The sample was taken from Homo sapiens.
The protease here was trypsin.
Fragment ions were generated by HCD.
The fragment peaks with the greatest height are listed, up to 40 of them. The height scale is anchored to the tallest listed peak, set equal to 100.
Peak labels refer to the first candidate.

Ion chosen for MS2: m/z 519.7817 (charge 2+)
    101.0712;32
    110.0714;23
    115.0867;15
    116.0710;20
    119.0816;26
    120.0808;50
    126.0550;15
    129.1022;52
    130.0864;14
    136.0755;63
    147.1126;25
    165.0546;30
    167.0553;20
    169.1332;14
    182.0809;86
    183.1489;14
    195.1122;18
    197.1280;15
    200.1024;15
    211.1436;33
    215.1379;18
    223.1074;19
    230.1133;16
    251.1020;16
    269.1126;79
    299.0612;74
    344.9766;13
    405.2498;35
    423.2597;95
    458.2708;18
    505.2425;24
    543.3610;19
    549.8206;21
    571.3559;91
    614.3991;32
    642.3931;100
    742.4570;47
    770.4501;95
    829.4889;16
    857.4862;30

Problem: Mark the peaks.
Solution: 182.08 -> y1 +Y; 269.11 -> y2 +S; 458.27 -> b4; 571.36 -> b5 +L; 642.39 -> b6 +A; 770.45 -> b7 +Q; 857.49 -> b8 +S; 251.10 -> y2-H2O; 543.36 -> a5; 614.40 -> a6; 742.46 -> a7; 829.49 -> a8; 197.13 -> int LT-H2O; 200.10 -> int AQ; 215.14 -> int LT; 101.07 -> Imm-Q; 136.08 -> Imm-Y

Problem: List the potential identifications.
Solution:
  RLTSLAQSY (0.99)

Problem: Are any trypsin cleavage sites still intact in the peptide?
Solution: Count: 1. Location: after R1.

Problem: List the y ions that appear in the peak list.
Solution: y1 and y2.

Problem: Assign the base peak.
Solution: Peak m/z 642.3931 -> b6: the first 6 residues (RLTSLA), charge 1+.